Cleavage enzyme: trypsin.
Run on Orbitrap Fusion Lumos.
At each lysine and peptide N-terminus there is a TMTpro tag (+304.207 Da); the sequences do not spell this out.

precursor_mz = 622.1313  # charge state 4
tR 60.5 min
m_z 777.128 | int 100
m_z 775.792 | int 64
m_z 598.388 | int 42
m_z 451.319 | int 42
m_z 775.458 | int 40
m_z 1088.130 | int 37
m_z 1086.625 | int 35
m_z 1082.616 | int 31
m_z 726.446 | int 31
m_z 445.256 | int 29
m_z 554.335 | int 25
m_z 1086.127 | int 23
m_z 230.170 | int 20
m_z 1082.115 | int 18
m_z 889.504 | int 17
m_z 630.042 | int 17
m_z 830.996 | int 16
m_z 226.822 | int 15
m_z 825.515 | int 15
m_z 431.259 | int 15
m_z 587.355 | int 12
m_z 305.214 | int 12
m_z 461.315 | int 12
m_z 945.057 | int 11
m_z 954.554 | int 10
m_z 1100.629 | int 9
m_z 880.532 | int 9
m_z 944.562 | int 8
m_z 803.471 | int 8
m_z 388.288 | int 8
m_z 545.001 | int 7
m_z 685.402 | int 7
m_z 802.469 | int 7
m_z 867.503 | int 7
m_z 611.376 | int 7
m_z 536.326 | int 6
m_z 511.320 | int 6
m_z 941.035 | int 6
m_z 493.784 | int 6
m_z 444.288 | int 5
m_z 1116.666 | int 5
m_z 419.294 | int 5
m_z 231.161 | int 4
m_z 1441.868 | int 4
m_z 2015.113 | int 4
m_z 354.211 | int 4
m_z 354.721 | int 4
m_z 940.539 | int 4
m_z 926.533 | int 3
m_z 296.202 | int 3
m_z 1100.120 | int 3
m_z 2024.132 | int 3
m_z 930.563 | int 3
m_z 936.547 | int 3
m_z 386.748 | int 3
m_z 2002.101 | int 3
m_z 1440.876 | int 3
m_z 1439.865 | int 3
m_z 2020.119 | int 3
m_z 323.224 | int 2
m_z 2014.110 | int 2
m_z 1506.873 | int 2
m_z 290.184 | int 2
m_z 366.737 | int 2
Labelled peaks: 451.319 [y1 +K], 598.388 [y2 +F], 726.446 [y3 +Q], 825.515 [y4 +V], 954.554 [y5 +E], 461.315 [b1 +R], 231.161 [b1(2+)], 889.504 [b5], 445.256 [b5(2+)], 493.784 [b6(2+) +P], 511.320 [b8(3+) +LK], 830.996 [b9(2+) +E], 554.335 [b9(3+)], 880.532 [b10(2+) +V], 587.355 [b10(3+)], 944.562 [b11(2+) +Q], 630.042 [b11(3+)], 936.547 [y5-18], 1082.616 [b7-17], 305.214 [whole tag], 945.057 [b11(2+)+i]
Best match: RPTTEPLKEVQFK
Confidence: 99%
Could also be: none in contention
Modified residues: only the fixed ones
Precursor mass error: +3.0 ppm
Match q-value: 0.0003
Precursor neutral mass: 2484.496 Da